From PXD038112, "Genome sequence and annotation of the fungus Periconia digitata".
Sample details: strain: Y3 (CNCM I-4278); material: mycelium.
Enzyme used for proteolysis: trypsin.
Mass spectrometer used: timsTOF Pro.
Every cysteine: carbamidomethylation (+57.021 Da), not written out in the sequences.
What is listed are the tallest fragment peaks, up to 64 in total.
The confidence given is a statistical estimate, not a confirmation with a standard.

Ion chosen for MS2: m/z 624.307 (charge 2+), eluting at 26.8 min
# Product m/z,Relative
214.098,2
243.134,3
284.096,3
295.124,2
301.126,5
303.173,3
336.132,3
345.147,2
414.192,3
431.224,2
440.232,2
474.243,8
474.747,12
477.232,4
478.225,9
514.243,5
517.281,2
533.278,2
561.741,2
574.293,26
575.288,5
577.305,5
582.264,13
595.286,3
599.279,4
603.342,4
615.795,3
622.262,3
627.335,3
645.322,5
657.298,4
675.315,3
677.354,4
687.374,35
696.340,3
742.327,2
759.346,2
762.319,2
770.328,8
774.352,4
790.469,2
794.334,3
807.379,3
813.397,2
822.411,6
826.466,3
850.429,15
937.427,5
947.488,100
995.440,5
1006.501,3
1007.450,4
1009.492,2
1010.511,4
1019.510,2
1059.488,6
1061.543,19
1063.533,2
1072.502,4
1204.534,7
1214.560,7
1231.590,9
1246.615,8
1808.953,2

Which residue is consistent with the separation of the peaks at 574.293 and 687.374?
The two peaks differ by 113.081; this matches leucine or isoleucine (L/I), residue mass 113.084.

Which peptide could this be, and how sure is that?
* WNPYLGVDQR | 99%

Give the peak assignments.
- y2, 303.173
- y4, 517.281
- y5, 574.293
- y6, 687.374
- y7, 850.429
- y8, 947.488
- y8++, 474.243
- y9, 1061.543
- b2, 301.126
- b2-NH3, 284.096
- b5-NH3, 657.298
- b7-NH3, 813.397
- p-NH3++, 615.795
- internal PYLG, 431.224
- internal PYLGVD, 645.322

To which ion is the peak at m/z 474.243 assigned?
Assignment for m/z 474.243: y8++, i.e. the last 8 residues (PYLGVDQR), charge 2+.